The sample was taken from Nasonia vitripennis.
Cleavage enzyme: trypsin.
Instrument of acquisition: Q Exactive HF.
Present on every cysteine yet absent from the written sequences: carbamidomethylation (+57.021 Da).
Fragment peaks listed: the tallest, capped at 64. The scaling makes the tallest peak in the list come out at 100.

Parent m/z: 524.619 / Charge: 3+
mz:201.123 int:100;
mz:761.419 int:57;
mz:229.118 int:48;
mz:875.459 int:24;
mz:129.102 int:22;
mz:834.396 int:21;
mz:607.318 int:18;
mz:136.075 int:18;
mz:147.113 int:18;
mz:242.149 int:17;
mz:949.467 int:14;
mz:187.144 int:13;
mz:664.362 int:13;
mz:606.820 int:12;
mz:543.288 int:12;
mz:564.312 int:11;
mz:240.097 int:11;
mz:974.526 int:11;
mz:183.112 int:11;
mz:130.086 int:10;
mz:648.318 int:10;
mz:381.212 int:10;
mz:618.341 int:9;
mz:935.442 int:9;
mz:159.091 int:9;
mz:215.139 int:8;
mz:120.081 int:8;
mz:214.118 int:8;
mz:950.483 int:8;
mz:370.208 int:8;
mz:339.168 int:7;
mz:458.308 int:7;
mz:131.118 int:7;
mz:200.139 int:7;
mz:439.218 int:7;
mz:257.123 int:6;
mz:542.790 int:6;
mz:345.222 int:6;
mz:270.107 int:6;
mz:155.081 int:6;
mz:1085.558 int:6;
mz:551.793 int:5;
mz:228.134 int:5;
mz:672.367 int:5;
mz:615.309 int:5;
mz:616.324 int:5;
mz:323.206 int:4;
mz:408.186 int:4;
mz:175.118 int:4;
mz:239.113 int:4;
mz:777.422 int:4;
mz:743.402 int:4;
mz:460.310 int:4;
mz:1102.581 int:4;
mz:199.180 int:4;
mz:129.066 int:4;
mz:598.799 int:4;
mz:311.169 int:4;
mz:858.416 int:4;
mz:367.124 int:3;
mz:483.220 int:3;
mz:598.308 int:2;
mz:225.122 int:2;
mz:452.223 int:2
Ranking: {"DLLQQVNPPKYEK": "99%"}
Molecular formula: C71H114N18O22 | Monoisotopic mass: 1570.8355 Da | Order not shown by the fragments: D1-L2, L3-Q4, P9-K10, Y11-E12
Interpreted peaks:
  201.123 a2
  761.419 y6
  229.118 b2
  875.459 y7
  129.102 y1-H2O
  607.318 y10-NH3++
  136.075 Y immonium
  147.113 y1
  242.149 int LQ
  664.362 y5
  606.820 y10-H2O++
  543.288 y9-NH3++
  974.526 y8
  130.086 y1-NH3
  381.212 y6++
  214.118 int VN
  370.208 int LQQ
  200.139 int QV-CO
  439.218 y3
  257.123 int QQ
  542.790 y9-H2O++
  1085.558 y9-NH3
  551.793 y9++
  228.134 int QV
  672.367 y11++
  615.309 int PPKYE
  323.206 int PPK
  743.402 y6-H2O
  1102.581 y9
  311.169 int VNP
  598.308 b5